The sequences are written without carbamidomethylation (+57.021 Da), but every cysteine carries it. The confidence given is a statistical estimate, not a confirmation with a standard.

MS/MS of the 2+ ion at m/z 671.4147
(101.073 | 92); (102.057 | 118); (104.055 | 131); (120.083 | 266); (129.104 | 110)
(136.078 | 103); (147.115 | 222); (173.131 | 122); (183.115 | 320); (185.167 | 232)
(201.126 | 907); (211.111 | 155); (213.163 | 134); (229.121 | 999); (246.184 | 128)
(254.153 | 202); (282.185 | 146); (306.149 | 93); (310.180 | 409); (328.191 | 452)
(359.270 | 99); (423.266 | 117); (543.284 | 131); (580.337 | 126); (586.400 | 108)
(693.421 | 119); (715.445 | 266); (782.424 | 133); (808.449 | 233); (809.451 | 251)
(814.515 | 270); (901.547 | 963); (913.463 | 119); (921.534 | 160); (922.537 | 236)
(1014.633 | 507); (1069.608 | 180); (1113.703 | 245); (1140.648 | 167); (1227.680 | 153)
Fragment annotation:
mz,ion
147.115,y1 +K
246.184,y2 +V
359.270,y3 +I
586.400,y5 +NL
715.445,y6 +E
814.515,y7 +V
901.547,y8 +S
1014.633,y9 +L
1113.703,y10 +V
229.121,b2 +EV
328.191,b3 +V
129.104,y1-H2O
211.111,b2-H2O
310.180,b3-H2O
423.266,b4-H2O
102.057,a1
201.126,a2
185.167,internal VL-CO
213.163,internal VL
Call: EVVLSVENLIVK
Estimated confidence: 0.99
Formula: C61H108N14O19 | Monoisotopic mass: 1340.7915 Da | Share of listed intensity explained: 65% | Backbone bonds with an ion: 9 of 11 | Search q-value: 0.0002 | Taxon: Carnobacterium maltaromaticum | Neutral mass: 1340.815 Da

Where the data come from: The enzyme used for digestion was trypsin. Instrument used: Q Exactive HF-X. Fragmentation used: HCD.